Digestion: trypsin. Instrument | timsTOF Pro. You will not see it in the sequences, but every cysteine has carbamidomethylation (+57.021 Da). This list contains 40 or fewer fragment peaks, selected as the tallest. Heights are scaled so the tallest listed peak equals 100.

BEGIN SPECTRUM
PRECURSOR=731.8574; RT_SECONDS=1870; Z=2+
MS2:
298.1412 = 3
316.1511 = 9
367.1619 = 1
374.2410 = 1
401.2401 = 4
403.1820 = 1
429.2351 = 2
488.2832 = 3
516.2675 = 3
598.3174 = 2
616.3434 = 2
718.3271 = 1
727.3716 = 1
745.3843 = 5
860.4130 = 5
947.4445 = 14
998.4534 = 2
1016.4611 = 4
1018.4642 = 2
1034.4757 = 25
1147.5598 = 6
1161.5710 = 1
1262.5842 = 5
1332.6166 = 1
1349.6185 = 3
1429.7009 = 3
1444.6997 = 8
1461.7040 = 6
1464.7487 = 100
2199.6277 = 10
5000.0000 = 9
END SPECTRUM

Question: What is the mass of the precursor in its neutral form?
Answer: 1461.700 Da; that is (m/z − 1.00728) times 2.

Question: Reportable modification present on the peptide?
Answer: No modification to report.

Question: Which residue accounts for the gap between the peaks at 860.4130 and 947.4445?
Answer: Observed difference: 87.0315. Matching residue: serine (S). Residue mass: 87.0320.

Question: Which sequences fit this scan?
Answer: ESVSISDENIQNK
Confidence in the match: 98%
Alternative assignments: none

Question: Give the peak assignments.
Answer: y8 947.4445, b3 316.1511, y10 1147.5598, y7 860.4130, y6 745.3843, b3-H2O 298.1412, b5 516.2675, y5 616.3434, y6-H2O 727.3716, b7 718.3271, b4 403.1820

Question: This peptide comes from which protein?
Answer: Uncharacterized protein (EDS130_LOCUS33202, A0A815HCB4, Adineta ricciae), residues 66 to 78; the same sequence is also encoded elsewhere (other genes: 1).